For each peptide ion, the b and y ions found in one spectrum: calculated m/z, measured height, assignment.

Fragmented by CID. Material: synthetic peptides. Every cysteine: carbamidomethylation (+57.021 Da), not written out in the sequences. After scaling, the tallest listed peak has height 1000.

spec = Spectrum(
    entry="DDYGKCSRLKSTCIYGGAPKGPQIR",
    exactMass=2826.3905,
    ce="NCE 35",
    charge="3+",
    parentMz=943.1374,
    peak_list=[(288.203, 2, "y2"), (349.719, 8, "y6^2"), (370.139, 1, "b6^2"), (394.124, 6, "b3"), (398.245, 15, "y7^2"), (416.262, 2, "y3"), (451.146, 5, "b4"), (462.275, 7, "y9^2"), (490.785, 25, "y10^2"), (491.706, 3, "b8^2"), (513.314, 20, "y4"), (548.248, 4, "b9^2"), (570.336, 81, "y5"), (572.317, 36, "y11^2"), (579.241, 4, "b5"), (612.296, 15, "b10^2"), (628.859, 13, "y12^2"), (698.431, 18, "y6"), (706.335, 15, "b12^2"), (708.874, 14, "y13^2"), (739.272, 31, "b6"), (759.398, 38, "y14^2"), (786.351, 44, "b13^2"), (795.484, 503, "y7"), (802.914, 71, "y15^2"), (842.893, 161, "b14^2"), (866.521, 1000, "y8"), (866.962, 1000, "y16^2"), (923.504, 165, "y17^2"), (923.542, 165, "y9"), (924.424, 179, "b15^2"), (980.564, 287, "y10"), (981.446, 126, "b17^2"), (982.405, 30, "b8"), (1001.554, 16, "y18^2"), (1016.964, 254, "b18^2"), (1045.070, 19, "y19^2"), (1095.489, 22, "b9"), (1125.086, 78, "y20^2"), (1129.538, 18, "b20^2"), (1143.627, 291, "y11"), (1206.575, 7, "b22^2"), (1217.644, 27, "y22^2"), (1223.584, 56, "b10"), (1256.711, 38, "y12"), (1270.605, 13, "b23^2"), (1310.616, 3, "b11"), (1327.147, 71, "b24^2"), (1356.689, 7, "y24^2"), (1411.663, 3, "b12"), (1416.742, 28, "y13"), (1517.789, 13, "y14"), (1571.694, 2, "b13"), (1604.821, 10, "y15"), (1684.778, 2, "b14"), (1732.916, 3, "y16"), (1847.841, 13, "b15"), (1904.863, 2, "b16"), (1961.884, 2, "b17")]
)

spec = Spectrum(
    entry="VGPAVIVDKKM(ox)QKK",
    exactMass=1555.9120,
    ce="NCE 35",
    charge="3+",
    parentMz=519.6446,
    peak_list=[(147.113, 2, "y1"), (157.097, 22, "b2"), (254.150, 6, "b3"), (275.208, 3, "y2"), (325.187, 33, "b4"), (339.702, 9, "y5^2"), (403.266, 1, "y3"), (403.749, 170, "y6^2"), (424.255, 51, "b5"), (440.269, 12, "b9^2"), (461.263, 11, "y7^2"), (504.316, 20, "b10^2"), (510.797, 67, "y8^2"), (537.340, 11, "b6"), (550.302, 10, "y4"), (567.339, 164, "y9^2"), (616.873, 299, "y10^2"), (636.408, 21, "b7"), (641.863, 2, "b12^2"), (652.392, 98, "y11^2"), (678.397, 13, "y5"), (700.918, 939, "y12^2"), (705.911, 103, "b13^2"), (729.429, 1000, "y13^2"), (751.435, 34, "b8"), (806.492, 10, "y6"), (879.530, 3, "b9"), (921.519, 1, "y7"), (1007.625, 1, "b10"), (1020.587, 1, "y8"), (1133.671, 1, "y9")]
)

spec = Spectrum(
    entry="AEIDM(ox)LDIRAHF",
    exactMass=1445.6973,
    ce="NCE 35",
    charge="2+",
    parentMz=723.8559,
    peak_list=[(201.087, 1, "b2"), (303.145, 137, "y2"), (314.171, 47, "b3"), (374.182, 83, "y3"), (429.198, 128, "b4"), (436.243, 56, "y7^2"), (509.761, 346, "y8^2"), (530.283, 588, "y4"), (537.268, 174, "b9^2"), (567.274, 314, "y9^2"), (572.787, 88, "b10^2"), (576.233, 228, "b5"), (623.816, 688, "y10^2"), (641.316, 1000, "b11^2"), (643.367, 828, "y5"), (688.337, 157, "y11^2"), (689.317, 146, "b6"), (758.394, 410, "y6"), (804.344, 282, "b7"), (871.478, 284, "y7"), (917.428, 101, "b8"), (1018.514, 212, "y8"), (1073.530, 198, "b9"), (1133.541, 173, "y9"), (1144.567, 485, "b10"), (1246.625, 39, "y10"), (1281.626, 22, "b11")]
)

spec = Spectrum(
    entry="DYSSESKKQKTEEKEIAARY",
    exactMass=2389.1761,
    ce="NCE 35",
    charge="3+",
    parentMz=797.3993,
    peak_list=[(279.098, 89, "b2"), (297.174, 4, "y5^2"), (338.182, 55, "y2"), (366.130, 70, "b3"), (399.169, 17, "b7^2"), (409.219, 133, "y3"), (425.743, 51, "y7^2"), (453.162, 19, "b4"), (463.217, 15, "b8^2"), (480.257, 344, "y4"), (490.264, 48, "y8^2"), (527.246, 15, "b9^2"), (582.204, 102, "b5"), (591.293, 216, "b10^2"), (593.341, 630, "y5"), (605.309, 220, "y10^2"), (641.817, 50, "b11^2"), (669.357, 297, "y11^2"), (706.339, 303, "b12^2"), (722.383, 1000, "y6"), (733.386, 239, "y12^2"), (770.860, 351, "b13^2"), (834.907, 396, "b14^2"), (850.478, 524, "y7"), (861.481, 264, "y14^2"), (899.429, 287, "b15^2"), (904.997, 848, "y15^2"), (925.426, 153, "b8"), (955.971, 276, "b16^2"), (969.518, 296, "y16^2"), (979.521, 453, "y8"), (991.489, 180, "b17^2"), (1013.034, 525, "y17^2"), (1027.008, 52, "b18^2"), (1053.485, 103, "b9"), (1056.550, 923, "y18^2"), (1105.058, 22, "b19^2"), (1108.563, 230, "y9"), (1181.580, 106, "b10"), (1209.611, 257, "y10"), (1282.627, 22, "b11"), (1337.706, 67, "y11"), (1411.670, 55, "b12"), (1465.765, 30, "y12"), (1540.713, 23, "b13"), (1593.859, 15, "y13"), (1668.807, 1, "b14"), (1721.954, 1, "y14")]
)

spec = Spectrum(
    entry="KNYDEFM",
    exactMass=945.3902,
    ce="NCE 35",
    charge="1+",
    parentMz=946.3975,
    peak_list=[(297.127, 19, "y2"), (406.208, 93, "b3"), (426.169, 13, "y3"), (521.235, 457, "b4"), (541.196, 19, "y4"), (650.278, 392, "b5"), (704.260, 70, "y5"), (797.346, 1000, "b6"), (818.303, 106, "y6")]
)

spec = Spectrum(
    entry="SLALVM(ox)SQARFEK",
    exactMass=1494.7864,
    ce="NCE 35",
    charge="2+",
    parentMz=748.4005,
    peak_list=[(272.160, 493, "b3"), (276.155, 84, "y2"), (385.245, 364, "b4"), (423.224, 270, "y3"), (433.230, 52, "y7^2"), (484.313, 208, "b5"), (506.748, 64, "y8^2"), (537.292, 159, "b10^2"), (556.282, 240, "y9^2"), (579.325, 414, "y4"), (610.826, 58, "b11^2"), (631.348, 76, "b6"), (648.342, 1000, "y11^2"), (650.362, 545, "y5"), (675.348, 65, "b12^2"), (704.884, 138, "y12^2"), (718.380, 316, "b7"), (778.421, 209, "y6"), (846.439, 52, "b8"), (865.453, 791, "y7"), (917.476, 69, "b9"), (1012.488, 974, "y8"), (1073.577, 310, "b10"), (1111.556, 577, "y9"), (1220.646, 207, "b11"), (1224.641, 109, "y10"), (1295.678, 81, "y11"), (1349.688, 482, "b12"), (1408.762, 1, "y12")]
)

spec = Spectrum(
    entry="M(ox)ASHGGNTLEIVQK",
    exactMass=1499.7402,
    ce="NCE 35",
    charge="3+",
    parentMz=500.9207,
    peak_list=[(147.113, 14, "y1"), (187.624, 17, "y3^2"), (219.080, 15, "b2"), (244.166, 6, "y4^2"), (275.171, 33, "y2"), (279.110, 1, "b6^2"), (306.112, 2, "b3"), (308.687, 11, "y5^2"), (336.132, 26, "b7^2"), (365.229, 98, "y6^2"), (374.240, 119, "y3"), (386.656, 191, "b8^2"), (415.753, 44, "y7^2"), (443.171, 360, "b4"), (443.198, 360, "b9^2"), (487.324, 206, "y4"), (501.285, 3, "y9^2"), (507.719, 35, "b10^2"), (529.796, 4, "y10^2"), (557.214, 22, "b6"), (564.261, 65, "b11^2"), (598.325, 23, "y11^2"), (616.366, 1000, "y5"), (641.841, 48, "y12^2"), (671.257, 55, "b7"), (677.825, 87, "b13^2"), (729.451, 152, "y6"), (772.304, 187, "b8"), (830.498, 13, "y7"), (885.388, 42, "b9"), (1001.563, 1, "y9"), (1014.431, 21, "b10"), (1127.515, 9, "b11"), (1226.583, 1, "b12")]
)

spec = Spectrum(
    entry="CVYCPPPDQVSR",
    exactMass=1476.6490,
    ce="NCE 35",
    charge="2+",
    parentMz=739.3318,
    peak_list=[(260.106, 86, "b2"), (262.151, 35, "y2"), (351.182, 16, "y6^2"), (399.709, 38, "y7^2"), (423.170, 164, "b3"), (448.235, 85, "y8^2"), (489.278, 22, "y4"), (528.251, 46, "y9^2"), (583.200, 286, "b4"), (604.305, 21, "y5"), (609.782, 99, "y10^2"), (680.253, 94, "b5"), (701.358, 40, "y6"), (777.306, 21, "b6"), (798.410, 117, "y7"), (874.359, 17, "b7"), (895.463, 1000, "y8"), (989.386, 34, "b8"), (1055.494, 185, "y9"), (1117.444, 6, "b9"), (1216.513, 27, "b10"), (1218.557, 84, "y10"), (1303.545, 30, "b11")]
)

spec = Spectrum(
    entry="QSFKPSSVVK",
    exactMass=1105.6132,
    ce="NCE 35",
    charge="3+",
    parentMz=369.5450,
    peak_list=[(147.113, 207, "y1"), (173.128, 34, "y3^2"), (216.098, 54, "b2"), (216.644, 54, "y4^2"), (246.134, 115, "b4^2"), (246.181, 115, "y2"), (260.160, 2, "y5^2"), (308.687, 1000, "y6^2"), (338.177, 13, "b6^2"), (345.250, 189, "y3"), (363.166, 18, "b3"), (372.734, 134, "y7^2"), (381.693, 5, "b7^2"), (431.227, 39, "b8^2"), (432.282, 236, "y4"), (446.269, 502, "y8^2"), (480.761, 394, "b9^2"), (489.785, 295, "y9^2"), (491.261, 20, "b4"), (519.314, 116, "y5"), (588.314, 6, "b5"), (616.366, 266, "y6"), (675.346, 1, "b6"), (744.461, 7, "y7"), (861.446, 7, "b8"), (891.530, 1, "y8")]
)

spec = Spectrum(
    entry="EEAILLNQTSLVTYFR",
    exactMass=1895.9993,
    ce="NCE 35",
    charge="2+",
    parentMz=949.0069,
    peak_list=[(322.187, 127, "y2"), (330.130, 52, "b3"), (443.214, 101, "b4"), (485.251, 234, "y3"), (556.298, 157, "b5"), (586.298, 1000, "y4"), (614.820, 25, "y10^2"), (669.382, 194, "b6"), (671.362, 85, "y11^2"), (685.367, 388, "y5"), (727.904, 65, "y12^2"), (783.425, 88, "b7"), (784.446, 117, "y13^2"), (798.451, 198, "y6"), (819.964, 69, "y14^2"), (884.486, 76, "y15^2"), (885.483, 359, "y7"), (911.483, 182, "b8"), (986.531, 399, "y8"), (1012.531, 96, "b9"), (1099.563, 68, "b10"), (1114.589, 235, "y9"), (1212.647, 135, "b11"), (1228.632, 940, "y10"), (1311.715, 431, "b12"), (1341.716, 483, "y11"), (1412.763, 113, "b13"), (1454.800, 474, "y12"), (1567.884, 19, "y13"), (1575.826, 140, "b14"), (1638.921, 1, "y14"), (1722.895, 67, "b15"), (1767.964, 3, "y15")]
)

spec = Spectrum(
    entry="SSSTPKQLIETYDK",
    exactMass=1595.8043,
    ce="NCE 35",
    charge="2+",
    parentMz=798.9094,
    peak_list=[(262.103, 135, "b3"), (262.140, 135, "y2"), (363.151, 17, "b4"), (415.224, 26, "b8^2"), (425.203, 185, "y3"), (441.234, 15, "y7^2"), (460.204, 20, "b5"), (505.264, 24, "y8^2"), (526.251, 498, "y4"), (536.288, 40, "b10^2"), (569.311, 112, "y9^2"), (588.299, 40, "b6"), (617.838, 741, "y10^2"), (655.293, 375, "y5"), (668.343, 267, "b12^2"), (668.361, 267, "y11^2"), (711.877, 181, "y12^2"), (716.357, 247, "b7"), (725.857, 70, "b13^2"), (755.393, 181, "y13^2"), (768.377, 455, "y6"), (829.441, 180, "b8"), (881.461, 346, "y7"), (942.525, 253, "b9"), (1009.520, 419, "y8"), (1071.568, 269, "b10"), (1137.615, 112, "y9"), (1172.616, 118, "b11"), (1234.668, 1000, "y10"), (1335.679, 170, "b12"), (1335.715, 170, "y11"), (1422.747, 37, "y12"), (1450.706, 294, "b13")]
)

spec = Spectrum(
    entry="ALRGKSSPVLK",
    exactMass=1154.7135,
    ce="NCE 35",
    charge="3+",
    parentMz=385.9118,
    peak_list=[(147.113, 69, "y1"), (171.118, 74, "b3^2"), (180.136, 2, "y3^2"), (185.128, 44, "b2"), (228.663, 52, "y4^2"), (260.197, 36, "y2"), (263.677, 92, "b5^2"), (272.179, 90, "y5^2"), (307.193, 56, "b6^2"), (341.230, 45, "b3"), (350.709, 74, "b7^2"), (359.265, 75, "y3"), (379.742, 1000, "y7^2"), (398.251, 28, "b4"), (399.235, 22, "b8^2"), (408.253, 34, "y8^2"), (448.769, 72, "b9^2"), (456.318, 119, "y4"), (486.303, 65, "y9^2"), (505.311, 211, "b10^2"), (526.346, 97, "b5"), (543.350, 85, "y5"), (613.378, 16, "b6"), (630.382, 41, "y6"), (700.410, 9, "b7"), (758.477, 1, "y7"), (797.463, 1, "b8"), (815.499, 8, "y8"), (896.531, 1, "b9")]
)

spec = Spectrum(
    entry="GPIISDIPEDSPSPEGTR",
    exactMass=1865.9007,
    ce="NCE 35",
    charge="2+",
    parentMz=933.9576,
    peak_list=[(268.166, 7, "b3"), (276.167, 1, "y2"), (333.188, 10, "y3"), (381.250, 22, "b4"), (462.231, 3, "y4"), (468.282, 15, "b5"), (537.739, 15, "y10^2"), (559.283, 46, "y5"), (583.309, 60, "b6"), (586.265, 10, "y11^2"), (642.807, 3, "y12^2"), (646.315, 10, "y6"), (696.393, 285, "b7"), (700.320, 1, "y13^2"), (743.368, 81, "y7"), (793.445, 6, "b8"), (800.378, 21, "y15^2"), (830.400, 125, "y8"), (856.921, 17, "y16^2"), (905.447, 3, "y17^2"), (922.488, 14, "b9"), (945.427, 31, "y9"), (1037.515, 63, "b10"), (1074.470, 16, "y10"), (1124.547, 38, "b11"), (1171.523, 1000, "y11"), (1221.600, 4, "b12"), (1284.607, 90, "y12"), (1308.632, 30, "b13"), (1399.634, 54, "y13"), (1405.685, 1, "b14"), (1486.666, 114, "y14"), (1534.727, 10, "b15"), (1591.749, 3, "b16"), (1599.750, 13, "y15"), (1692.796, 5, "b17")]
)